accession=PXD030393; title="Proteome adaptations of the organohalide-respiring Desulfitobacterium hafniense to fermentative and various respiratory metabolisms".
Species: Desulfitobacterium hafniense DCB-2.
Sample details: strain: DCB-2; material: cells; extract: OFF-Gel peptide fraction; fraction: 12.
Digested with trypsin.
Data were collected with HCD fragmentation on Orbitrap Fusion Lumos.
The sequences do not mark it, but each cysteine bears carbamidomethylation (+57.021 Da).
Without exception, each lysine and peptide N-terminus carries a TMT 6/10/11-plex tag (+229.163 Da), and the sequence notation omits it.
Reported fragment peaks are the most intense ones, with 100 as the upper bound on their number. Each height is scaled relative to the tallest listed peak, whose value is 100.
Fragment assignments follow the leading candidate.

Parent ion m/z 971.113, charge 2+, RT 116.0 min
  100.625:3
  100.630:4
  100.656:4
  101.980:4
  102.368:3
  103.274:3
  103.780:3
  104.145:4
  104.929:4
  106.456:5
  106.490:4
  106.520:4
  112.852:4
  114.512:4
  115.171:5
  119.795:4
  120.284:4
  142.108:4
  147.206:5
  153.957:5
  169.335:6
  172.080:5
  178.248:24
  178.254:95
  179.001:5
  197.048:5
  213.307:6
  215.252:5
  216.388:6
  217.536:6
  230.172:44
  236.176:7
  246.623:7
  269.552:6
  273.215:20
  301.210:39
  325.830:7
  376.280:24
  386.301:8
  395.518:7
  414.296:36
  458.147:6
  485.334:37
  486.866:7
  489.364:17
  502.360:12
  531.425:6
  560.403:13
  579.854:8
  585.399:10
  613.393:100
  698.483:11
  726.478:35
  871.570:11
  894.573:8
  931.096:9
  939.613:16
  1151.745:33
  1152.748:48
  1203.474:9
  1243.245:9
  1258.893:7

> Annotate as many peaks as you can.
376.280: y1, 489.364: y2, 560.403: y3, 301.210: b1, 414.296: b2, 485.334: b3, 613.393: b4, 726.478: b5, 894.573: b7, 1151.745: y9-64, 273.215: a1, 386.301: a2, 585.399: a4, 698.483: a5, 230.172: tag ion

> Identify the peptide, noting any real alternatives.
ALAQIPALNM(ox)LALK
Match confidence: 0.99

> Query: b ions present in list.
b1, b2, b3, b4, b5 and b7.